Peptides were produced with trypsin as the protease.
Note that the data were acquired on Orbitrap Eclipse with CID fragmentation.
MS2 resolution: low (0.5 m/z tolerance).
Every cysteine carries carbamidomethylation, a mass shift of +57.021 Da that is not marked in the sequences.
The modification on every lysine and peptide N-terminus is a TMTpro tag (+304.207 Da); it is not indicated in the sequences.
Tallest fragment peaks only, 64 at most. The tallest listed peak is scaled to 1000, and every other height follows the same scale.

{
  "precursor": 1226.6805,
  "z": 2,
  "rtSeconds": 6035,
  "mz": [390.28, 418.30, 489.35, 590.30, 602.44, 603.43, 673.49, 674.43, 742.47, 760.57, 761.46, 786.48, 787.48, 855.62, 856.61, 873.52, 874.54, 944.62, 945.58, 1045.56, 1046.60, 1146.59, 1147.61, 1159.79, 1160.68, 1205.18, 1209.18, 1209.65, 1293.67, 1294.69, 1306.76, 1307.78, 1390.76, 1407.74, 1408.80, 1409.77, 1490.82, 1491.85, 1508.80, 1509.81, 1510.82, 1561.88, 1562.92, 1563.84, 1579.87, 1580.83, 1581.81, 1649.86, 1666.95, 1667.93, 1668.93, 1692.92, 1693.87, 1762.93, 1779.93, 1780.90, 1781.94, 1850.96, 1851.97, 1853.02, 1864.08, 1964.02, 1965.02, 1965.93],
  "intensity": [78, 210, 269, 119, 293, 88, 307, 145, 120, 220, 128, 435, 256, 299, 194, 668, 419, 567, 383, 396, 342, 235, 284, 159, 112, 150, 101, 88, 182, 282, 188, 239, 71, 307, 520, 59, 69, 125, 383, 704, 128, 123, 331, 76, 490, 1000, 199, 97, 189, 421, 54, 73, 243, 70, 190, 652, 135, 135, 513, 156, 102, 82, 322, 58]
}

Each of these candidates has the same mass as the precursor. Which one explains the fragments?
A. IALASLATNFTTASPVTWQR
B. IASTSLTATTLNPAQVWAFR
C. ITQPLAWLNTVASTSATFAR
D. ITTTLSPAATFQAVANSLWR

Option A: IALASLATNFTTASPVTWQR. Ion matches (b and y): 22 for A, 3 for B, 1 for C and 3 for D.

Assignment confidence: 99%
Matched peaks: 873.52 y7 | 944.62 b7 | 1579.87 y14 or b13 | 786.48 y6 | 874.54 y7 iso1 | 1045.56 y9 | 1508.80 y13 | 945.58 b7 iso1 | 1562.92 b13-NH3 | 1407.74 y12 | 673.49 b4 | 855.62 b6-H2O | 602.44 b3 | 489.35 b2 or y3 | 787.48 y6 iso1 | 1146.59 y10 | 760.57 b5 | 418.30 b1 | 856.61 b6-H2O iso1 | 1779.93 y16 | 1666.95 b14 | 1306.76 b10 | 1293.67 y11 | 1159.79 b9 | 674.43 b4 iso1 | 1850.96 y17 | 761.46 b5 iso1 | 1491.85 b12-NH3 | 1561.88 b13-H2O | 742.47 b5-H2O | 590.30 y4 | 1160.68 b9 iso1 | 1649.86 b14-NH3 | 603.43 b3 iso1 | 1964.02 y18 | 390.28 a1 | 1563.84 b13-NH3 iso1 | 1692.92 y15 | 1762.93 y16-NH3